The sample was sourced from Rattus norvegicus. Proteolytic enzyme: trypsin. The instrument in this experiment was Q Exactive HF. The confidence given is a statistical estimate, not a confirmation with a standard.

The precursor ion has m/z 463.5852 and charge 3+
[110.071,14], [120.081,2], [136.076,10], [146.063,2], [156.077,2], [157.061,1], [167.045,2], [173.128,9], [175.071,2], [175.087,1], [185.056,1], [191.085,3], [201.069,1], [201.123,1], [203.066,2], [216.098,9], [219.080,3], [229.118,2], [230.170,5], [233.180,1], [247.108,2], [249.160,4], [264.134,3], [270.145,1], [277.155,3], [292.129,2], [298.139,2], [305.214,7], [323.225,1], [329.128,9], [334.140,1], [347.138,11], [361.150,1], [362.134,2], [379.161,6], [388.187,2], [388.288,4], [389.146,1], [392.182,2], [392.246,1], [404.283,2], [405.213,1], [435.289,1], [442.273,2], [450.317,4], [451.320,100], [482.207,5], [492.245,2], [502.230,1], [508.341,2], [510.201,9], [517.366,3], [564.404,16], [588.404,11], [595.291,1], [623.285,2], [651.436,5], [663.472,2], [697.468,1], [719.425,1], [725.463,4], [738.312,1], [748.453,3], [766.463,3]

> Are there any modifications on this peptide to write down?
Yes, the peptide bears a TMTpro tag on K9.

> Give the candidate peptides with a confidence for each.
1. MSQYLDSLK[TMTpro]	almost certain

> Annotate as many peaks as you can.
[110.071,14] unknown, [120.081,2] unknown, [136.076,10] Imm-Y, [146.063,2] unknown, [156.077,2] unknown, [157.061,1] unknown, [167.045,2] unknown, [173.128,9] SL-CO internal, [175.071,2] DS-CO internal, [175.087,1] unknown, [185.056,1] DS-H2O internal, [191.085,3] a2, [201.069,1] b2-H2O, [201.123,1] SL internal, [203.066,2] DS internal, [216.098,9] SQ internal, [219.080,3] b2, [229.118,2] LD internal, [230.170,5] unknown, [233.180,1] unknown, [247.108,2] unknown, [249.160,4] YL-CO internal, [264.134,3] QY-CO internal, [270.145,1] unknown, [277.155,3] YL internal, [292.129,2] QY internal, [298.139,2] unknown, [305.214,7] tag ion, [323.225,1] unknown, [329.128,9] b3-H2O, [334.140,1] unknown, [347.138,11] b3, [361.150,1] SQY-H2O internal, [362.134,2] unknown, [379.161,6] SQY internal, [388.187,2] unknown, [388.288,4] unknown, [389.146,1] unknown, [392.182,2] YLD internal, [392.246,1] unknown, [404.283,2] unknown, [405.213,1] QYL internal, [435.289,1] unknown, [442.273,2] unknown, [450.317,4] unknown, [451.320,100] y1, [482.207,5] a4, [492.245,2] SQYL internal, [502.230,1] unknown, [508.341,2] unknown, [510.201,9] b4, [517.366,3] unknown, [564.404,16] y2, [588.404,11] unknown, [595.291,1] a5, [623.285,2] b5, [651.436,5] y3, [663.472,2] unknown, [697.468,1] unknown, [719.425,1] unknown, [725.463,4] unknown, [738.312,1] b6, [748.453,3] y4-H2O, [766.463,3] y4

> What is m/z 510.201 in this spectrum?
m/z 510.201 is assigned as b4, that is, the first 4 residues (MSQY), charge 1+.

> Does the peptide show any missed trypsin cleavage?
Count: 0.

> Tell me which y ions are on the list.
y1, y2, y3 and y4.